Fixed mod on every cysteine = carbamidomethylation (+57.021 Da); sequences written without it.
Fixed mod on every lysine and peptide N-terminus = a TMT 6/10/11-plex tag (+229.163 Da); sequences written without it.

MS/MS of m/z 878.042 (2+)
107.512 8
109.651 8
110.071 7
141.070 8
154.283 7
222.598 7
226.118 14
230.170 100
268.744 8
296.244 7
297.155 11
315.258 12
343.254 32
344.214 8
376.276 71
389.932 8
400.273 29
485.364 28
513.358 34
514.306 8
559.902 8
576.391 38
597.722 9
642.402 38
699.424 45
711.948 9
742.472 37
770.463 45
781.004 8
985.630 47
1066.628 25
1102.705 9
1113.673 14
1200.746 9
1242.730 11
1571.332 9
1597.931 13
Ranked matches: {"LGIEGAPQALSIK": "secure, 99%"}
Molecular formula: C74[13C]8H141N17[15N]2O22; Calculated mass: 1754.0708 Da; Source protein: Protein-tyrosine kinase 2-beta (PTK2B, Q14289); Protein positions: 322-334; Organism: Homo sapiens; Peptide ends: one end was not made by the enzyme; Stretches of unproven order: P7-A9, S11-I12
Labelled peaks: 230.170 -> intact tag | 376.276 -> y1 | 985.630 -> y7 | 699.424 -> b5 | 770.463 -> b6 | 576.391 -> y3 | 642.402 -> b4 | 742.472 -> a6 | 513.358 -> b3 | 343.254 -> b1 | 400.273 -> b2 | 485.364 -> a3 | 1066.628 -> b9 | 226.118 -> int(PQ) | 1113.673 -> y9 | 315.258 -> a1 | 297.155 -> int(APQ) | 1242.730 -> y10

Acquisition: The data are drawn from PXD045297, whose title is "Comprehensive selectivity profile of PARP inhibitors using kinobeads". The biological material was derived from Homo sapiens. Experimental condition: material: lysate mix of HEK293, K-562, HepG2 cells and placenta; method: kinobeads pull-down, TMT labelled. Enzyme: trypsin.